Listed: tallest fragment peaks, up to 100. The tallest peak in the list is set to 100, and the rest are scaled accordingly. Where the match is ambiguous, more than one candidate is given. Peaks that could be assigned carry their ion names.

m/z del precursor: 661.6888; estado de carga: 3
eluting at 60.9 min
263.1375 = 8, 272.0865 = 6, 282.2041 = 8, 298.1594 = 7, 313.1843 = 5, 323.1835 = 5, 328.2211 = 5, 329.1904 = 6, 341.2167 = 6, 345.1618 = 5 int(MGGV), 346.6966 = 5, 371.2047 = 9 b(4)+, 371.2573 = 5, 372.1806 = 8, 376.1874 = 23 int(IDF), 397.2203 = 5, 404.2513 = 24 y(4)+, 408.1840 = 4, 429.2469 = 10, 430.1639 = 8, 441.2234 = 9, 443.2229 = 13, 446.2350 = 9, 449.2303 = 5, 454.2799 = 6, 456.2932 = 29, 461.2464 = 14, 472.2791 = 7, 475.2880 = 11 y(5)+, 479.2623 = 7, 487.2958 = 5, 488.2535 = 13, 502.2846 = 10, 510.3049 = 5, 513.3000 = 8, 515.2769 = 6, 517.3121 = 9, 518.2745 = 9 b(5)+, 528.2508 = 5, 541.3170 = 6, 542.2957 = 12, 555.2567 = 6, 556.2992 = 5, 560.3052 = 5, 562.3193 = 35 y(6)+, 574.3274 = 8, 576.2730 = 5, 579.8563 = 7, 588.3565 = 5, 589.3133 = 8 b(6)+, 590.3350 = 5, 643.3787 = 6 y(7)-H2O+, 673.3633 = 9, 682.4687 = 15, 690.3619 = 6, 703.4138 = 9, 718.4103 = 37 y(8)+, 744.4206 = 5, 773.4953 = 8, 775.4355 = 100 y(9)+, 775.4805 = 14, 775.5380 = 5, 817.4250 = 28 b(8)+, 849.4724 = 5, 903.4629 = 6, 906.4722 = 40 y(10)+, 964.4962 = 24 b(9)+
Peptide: GAKNFAIDFLMGGVSAAVSK, 99%
Theoretical neutral mass: 1982.0295 Da
Matched intensity: 47%
Cleavages seen: 11 of 19
Source protein: ADP/ATP translocase (LOC123403853, M0WZI8)
Residues: 76-95
Organism: Hordeum vulgare
Stretches of unproven order: G1-N4, I7-D8, G13-V14, A17-K20

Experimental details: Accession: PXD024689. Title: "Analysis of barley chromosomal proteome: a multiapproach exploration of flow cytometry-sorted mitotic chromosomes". This sample is of Hordeum vulgare origin. Sample conditions: strain: Morex. Protein digestion was performed with trypsin. The measurements were made on maXis.